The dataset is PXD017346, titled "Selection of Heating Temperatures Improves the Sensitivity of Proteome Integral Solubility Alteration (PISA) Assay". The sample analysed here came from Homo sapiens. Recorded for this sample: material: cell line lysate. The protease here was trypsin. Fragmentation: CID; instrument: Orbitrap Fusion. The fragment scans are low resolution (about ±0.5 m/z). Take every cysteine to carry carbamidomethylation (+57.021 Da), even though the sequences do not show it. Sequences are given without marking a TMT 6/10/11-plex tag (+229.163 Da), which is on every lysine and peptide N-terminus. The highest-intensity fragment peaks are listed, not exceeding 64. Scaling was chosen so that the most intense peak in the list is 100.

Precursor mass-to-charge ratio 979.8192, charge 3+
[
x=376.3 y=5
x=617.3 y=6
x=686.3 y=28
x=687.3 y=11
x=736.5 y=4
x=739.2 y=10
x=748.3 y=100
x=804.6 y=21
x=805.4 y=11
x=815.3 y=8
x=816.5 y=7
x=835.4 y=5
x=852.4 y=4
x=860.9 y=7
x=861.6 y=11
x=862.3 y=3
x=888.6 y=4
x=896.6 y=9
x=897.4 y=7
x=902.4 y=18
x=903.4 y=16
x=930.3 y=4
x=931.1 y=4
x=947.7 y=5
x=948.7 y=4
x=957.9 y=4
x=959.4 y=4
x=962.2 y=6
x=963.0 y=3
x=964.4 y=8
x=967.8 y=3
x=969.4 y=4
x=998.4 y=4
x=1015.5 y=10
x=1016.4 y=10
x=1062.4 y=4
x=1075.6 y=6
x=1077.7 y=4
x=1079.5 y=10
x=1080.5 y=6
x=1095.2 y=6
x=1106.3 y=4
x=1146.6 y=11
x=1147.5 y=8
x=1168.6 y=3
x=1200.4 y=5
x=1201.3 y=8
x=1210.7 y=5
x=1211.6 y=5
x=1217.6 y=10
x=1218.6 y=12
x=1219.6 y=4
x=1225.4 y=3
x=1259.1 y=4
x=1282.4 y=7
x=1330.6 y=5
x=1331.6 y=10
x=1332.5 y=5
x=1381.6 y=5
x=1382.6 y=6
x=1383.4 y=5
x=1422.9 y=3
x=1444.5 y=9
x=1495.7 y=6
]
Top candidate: YGASQVEDMGNIILAMISEPYNHR
Reliability: 99%
Chemical formula: C125[13C]4H202N33[15N]O40S2; Monoisotopic mass: 2936.4364 Da; Mass error: -0.2 ppm; Species: Homo sapiens; Order taken from the database: Y1-Q5, G10-N11, P20-R24
Annotation:
[
x=376.3 y=5 [?]
x=617.3 y=6 [?]
x=686.3 y=28 [y5]
x=687.3 y=11 [y5 13C]
x=736.5 y=4 [b5]
x=739.2 y=10 [?]
x=748.3 y=100 [b12^2+]
x=804.6 y=21 [b13^2+]
x=805.4 y=11 [?]
x=815.3 y=8 [y6]
x=816.5 y=7 [?]
x=835.4 y=5 [b6]
x=852.4 y=4 [?]
x=860.9 y=7 [b14^2+]
x=861.6 y=11 [?]
x=862.3 y=3 [?]
x=888.6 y=4 [?]
x=896.6 y=9 [b15^2+]
x=897.4 y=7 [?]
x=902.4 y=18 [y7]
x=903.4 y=16 [?]
x=930.3 y=4 [?]
x=931.1 y=4 [?]
x=947.7 y=5 [?]
x=948.7 y=4 [?]
x=957.9 y=4 [?]
x=959.4 y=4 [?]
x=962.2 y=6 [b16^2+]
x=963.0 y=3 [?]
x=964.4 y=8 [b7]
x=967.8 y=3 [?]
x=969.4 y=4 [?]
x=998.4 y=4 [y8-NH3]
x=1015.5 y=10 [y8]
x=1016.4 y=10 [?]
x=1062.4 y=4 [?]
x=1075.6 y=6 [?]
x=1077.7 y=4 [?]
x=1079.5 y=10 [b8]
x=1080.5 y=6 [b8 13C]
x=1095.2 y=6 [?]
x=1106.3 y=4 [?]
x=1146.6 y=11 [y9]
x=1147.5 y=8 [y9 13C]
x=1168.6 y=3 [?]
x=1200.4 y=5 [?]
x=1201.3 y=8 [?]
x=1210.7 y=5 [b9]
x=1211.6 y=5 [b9 13C]
x=1217.6 y=10 [y10]
x=1218.6 y=12 [?]
x=1219.6 y=4 [?]
x=1225.4 y=3 [?]
x=1259.1 y=4 [?]
x=1282.4 y=7 [?]
x=1330.6 y=5 [y11]
x=1331.6 y=10 [?]
x=1332.5 y=5 [?]
x=1381.6 y=5 [b11]
x=1382.6 y=6 [?]
x=1383.4 y=5 [?]
x=1422.9 y=3 [?]
x=1444.5 y=9 [?]
x=1495.7 y=6 [?]
]